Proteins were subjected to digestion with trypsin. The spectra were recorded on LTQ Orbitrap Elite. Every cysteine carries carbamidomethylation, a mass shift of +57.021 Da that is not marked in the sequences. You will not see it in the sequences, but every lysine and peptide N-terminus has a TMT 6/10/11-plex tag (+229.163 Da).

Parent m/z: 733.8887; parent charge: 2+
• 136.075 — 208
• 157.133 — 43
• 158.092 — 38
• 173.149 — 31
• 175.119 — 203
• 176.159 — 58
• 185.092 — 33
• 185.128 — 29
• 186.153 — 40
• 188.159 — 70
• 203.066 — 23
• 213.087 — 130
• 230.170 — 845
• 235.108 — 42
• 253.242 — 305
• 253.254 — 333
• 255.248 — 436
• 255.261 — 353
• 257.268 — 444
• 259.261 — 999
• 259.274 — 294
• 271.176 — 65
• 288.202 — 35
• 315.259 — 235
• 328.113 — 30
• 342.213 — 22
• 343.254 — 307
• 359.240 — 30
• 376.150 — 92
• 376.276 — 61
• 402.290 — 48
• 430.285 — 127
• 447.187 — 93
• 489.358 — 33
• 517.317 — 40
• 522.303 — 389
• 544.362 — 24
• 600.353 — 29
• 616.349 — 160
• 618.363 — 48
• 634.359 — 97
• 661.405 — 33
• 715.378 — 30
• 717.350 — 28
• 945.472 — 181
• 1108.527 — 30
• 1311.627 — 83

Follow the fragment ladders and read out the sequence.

The precursor ion at m/z 733.8887 carries charge 2+, so its neutral mass is 1465.763 Da.

y series from the C-terminal end, starting value H2O + H+ (19.018):
y1 175.119: +156.101 = R
y2 288.202: +113.083 = L/I
y3 359.240: +71.038 = A
y4 522.303: +163.063 = Y
The last y ion falls 944.47 short of MH+, which corresponds to a gap of unknown composition

b series, read from the N-terminus, beginning at a proton (1.007):
b1 343.254: +342.247 = L/I with the terminal +229.16
b2 430.285: +87.031 = S
b3 517.317: +87.032 = S
b4 618.363: +101.046 = T
b(n) 945.472: +327.109 = a gap of unknown composition
b(n) 1108.527: +163.055 = Y
Going from the last b ion to the whole peptide (MH+ minus water): 340.23 = a gap of unknown composition

Putting the steps together: LSST[327.109]YALR. This is not a full sequence. L stands for leucine or isoleucine, which have the same mass.

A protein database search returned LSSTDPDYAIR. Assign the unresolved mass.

327.109 = DPD (calculated 327.107)
The whole peptide comes to 1465.762 Da, against 1465.763 measured.

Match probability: 99%
Annotation: {"136.08": "imm. Y", "158.09": "y1-17", "175.12": "y1", "230.17": "intact tag", "271.18": "y2-17", "288.20": "y2", "315.26": "a1", "328.11": "internal-DPD", "342.21": "y3-17", "343.25": "b1", "359.24": "y3", "376.15": "internal-PDY", "402.29": "a2", "430.29": "b2", "447.19": "internal-PDYA", "517.32": "b3", "522.30": "y4", "600.35": "b4-18", "618.36": "b4", "715.38": "b5-18", "717.35": "y6-17", "945.47": "b7", "1108.53": "b8"}